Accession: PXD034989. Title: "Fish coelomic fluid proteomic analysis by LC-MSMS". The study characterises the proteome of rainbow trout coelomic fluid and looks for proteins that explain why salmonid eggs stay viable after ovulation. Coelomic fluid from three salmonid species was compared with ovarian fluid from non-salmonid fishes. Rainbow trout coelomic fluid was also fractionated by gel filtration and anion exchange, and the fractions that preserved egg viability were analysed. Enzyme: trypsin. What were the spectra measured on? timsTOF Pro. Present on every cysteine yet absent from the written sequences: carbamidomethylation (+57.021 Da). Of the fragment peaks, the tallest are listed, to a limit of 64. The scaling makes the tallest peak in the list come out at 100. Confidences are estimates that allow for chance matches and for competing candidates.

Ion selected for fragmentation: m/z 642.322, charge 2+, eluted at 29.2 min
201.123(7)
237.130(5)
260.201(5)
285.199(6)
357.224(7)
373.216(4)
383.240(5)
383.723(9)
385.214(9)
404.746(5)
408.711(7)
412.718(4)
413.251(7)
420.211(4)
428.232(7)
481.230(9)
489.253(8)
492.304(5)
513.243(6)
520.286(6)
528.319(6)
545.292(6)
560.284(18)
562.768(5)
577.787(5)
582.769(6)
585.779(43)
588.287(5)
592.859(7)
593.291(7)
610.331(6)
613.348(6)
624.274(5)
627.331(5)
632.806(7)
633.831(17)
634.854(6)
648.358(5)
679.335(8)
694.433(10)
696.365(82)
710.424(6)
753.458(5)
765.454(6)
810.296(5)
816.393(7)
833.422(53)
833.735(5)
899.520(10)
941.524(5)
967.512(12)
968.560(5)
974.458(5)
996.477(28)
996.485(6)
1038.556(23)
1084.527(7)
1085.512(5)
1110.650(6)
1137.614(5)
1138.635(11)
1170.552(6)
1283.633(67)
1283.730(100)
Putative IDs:
1) LSSYHSFSSLR	0.99
Calculated monoisotopic mass: 1282.6306 Da
Intensity explained: 37%
Neutral mass: 1282.629 Da
Order not fixed by the main ion series: S6-R11
Interpreted peaks:
201.123,b2+
357.224,y3-H2O+
585.779,y10++
679.335,y6-NH3+
696.365,y6+
816.393,y7-NH3+
833.422,y7+
996.485,y8+
1170.552,y10+
1283.633,parent+